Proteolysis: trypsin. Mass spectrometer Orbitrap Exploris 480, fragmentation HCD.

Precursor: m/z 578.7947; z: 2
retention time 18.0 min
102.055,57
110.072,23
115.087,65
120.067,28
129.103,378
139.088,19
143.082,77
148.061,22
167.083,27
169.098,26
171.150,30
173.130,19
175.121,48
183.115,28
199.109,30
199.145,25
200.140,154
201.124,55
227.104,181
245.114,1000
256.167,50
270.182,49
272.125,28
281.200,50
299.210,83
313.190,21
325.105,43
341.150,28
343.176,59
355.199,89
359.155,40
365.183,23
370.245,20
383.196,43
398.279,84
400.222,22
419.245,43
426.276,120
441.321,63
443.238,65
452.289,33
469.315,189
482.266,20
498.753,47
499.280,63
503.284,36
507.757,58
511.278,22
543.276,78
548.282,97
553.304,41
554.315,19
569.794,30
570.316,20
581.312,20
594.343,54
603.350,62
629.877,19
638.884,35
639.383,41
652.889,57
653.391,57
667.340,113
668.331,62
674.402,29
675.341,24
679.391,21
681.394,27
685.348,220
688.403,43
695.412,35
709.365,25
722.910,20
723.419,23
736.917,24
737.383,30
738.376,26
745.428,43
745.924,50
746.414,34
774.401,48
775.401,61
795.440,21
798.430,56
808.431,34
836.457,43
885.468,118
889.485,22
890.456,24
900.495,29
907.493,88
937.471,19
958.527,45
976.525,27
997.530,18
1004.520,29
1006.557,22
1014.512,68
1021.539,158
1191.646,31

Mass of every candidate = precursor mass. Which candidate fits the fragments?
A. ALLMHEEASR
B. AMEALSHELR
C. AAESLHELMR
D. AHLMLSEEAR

Answer: C, AAESLHELMR. Matching b and y ions: 2 for A, 3 for B, 14 for C and 2 for D.

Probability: 0.99
Annotated peaks: 102.055 = immonium E, 110.072 = immonium H, 115.087 = a2, 143.082 = b2, 175.121 = y1, 272.125 = b3, 341.150 = b4-H2O, 343.176 = y5 2+, 359.155 = b4, 419.245 = y3, 443.238 = y7 2+, 498.753 = y8-H2O 2+, 507.757 = y8 2+, 543.276 = y9 2+, 548.282 = y4, 569.794 = precursor-H2O 2+, 667.340 = y5-H2O, 668.331 = y5-NH3, 685.348 = y5, 798.430 = y6, 885.468 = y7, 1014.512 = y8